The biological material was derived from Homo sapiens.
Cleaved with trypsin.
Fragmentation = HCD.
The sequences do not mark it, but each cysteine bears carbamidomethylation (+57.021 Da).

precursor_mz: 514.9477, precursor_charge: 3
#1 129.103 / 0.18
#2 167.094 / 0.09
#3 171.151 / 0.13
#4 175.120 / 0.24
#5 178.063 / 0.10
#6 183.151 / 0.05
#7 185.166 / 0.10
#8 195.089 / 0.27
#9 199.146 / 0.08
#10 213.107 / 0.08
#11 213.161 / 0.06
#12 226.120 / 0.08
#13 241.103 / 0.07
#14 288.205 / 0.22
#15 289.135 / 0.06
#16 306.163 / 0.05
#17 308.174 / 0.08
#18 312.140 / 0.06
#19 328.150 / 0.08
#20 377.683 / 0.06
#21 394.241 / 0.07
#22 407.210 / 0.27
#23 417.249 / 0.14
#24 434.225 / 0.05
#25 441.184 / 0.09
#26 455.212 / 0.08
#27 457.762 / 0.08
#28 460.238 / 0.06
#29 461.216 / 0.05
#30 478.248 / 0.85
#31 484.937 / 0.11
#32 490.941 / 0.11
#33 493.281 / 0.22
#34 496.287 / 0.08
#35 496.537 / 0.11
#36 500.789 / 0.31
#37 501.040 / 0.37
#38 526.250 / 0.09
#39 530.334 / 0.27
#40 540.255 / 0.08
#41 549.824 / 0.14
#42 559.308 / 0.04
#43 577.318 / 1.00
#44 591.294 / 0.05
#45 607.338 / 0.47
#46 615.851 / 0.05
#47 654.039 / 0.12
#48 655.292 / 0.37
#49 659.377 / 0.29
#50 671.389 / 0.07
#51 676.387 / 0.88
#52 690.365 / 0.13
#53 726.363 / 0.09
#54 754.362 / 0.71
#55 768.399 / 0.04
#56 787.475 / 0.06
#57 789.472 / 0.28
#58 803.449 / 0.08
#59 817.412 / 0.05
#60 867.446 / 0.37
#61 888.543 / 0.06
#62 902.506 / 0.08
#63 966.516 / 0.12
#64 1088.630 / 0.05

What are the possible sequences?
GHLM[+15.9949]AEVIVVATMR (0.99)

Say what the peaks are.
mz,ion
167.09,a2
171.15,VV-CO internal
175.12,y1
185.17,VI-CO internal
195.09,b2
199.15,VV internal
213.16,VI internal
289.14,y2-NH3
306.16,y2
308.17,b3
328.15,b6^2
377.68,b7^2
407.21,y3
434.23,b8^2
455.21,b4
460.24,y4-H2O
478.25,y4
526.25,b5
559.31,y5-H2O
577.32,y5
591.29,b6-CH4SO
655.29,b6
676.39,y6
690.37,b7-CH4SO
726.36,a7
754.36,b7
789.47,y7
803.45,b8-CH4SO
867.45,b8
888.54,y8
966.52,b9
1088.63,y10

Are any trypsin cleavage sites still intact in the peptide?
No missed cleavages.

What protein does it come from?
Polyunsaturated fatty acid lipoxygenase ALOX15 (ALOX15, P16050), residues 364 to 377.

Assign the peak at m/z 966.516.
The peak at m/z 966.516 is assigned to b9, which represents the first 9 residues (GHLMAEVIV), charge 1+.

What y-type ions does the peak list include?
y1, y2, y3, y4, y5, y6, y7, y8 and y10.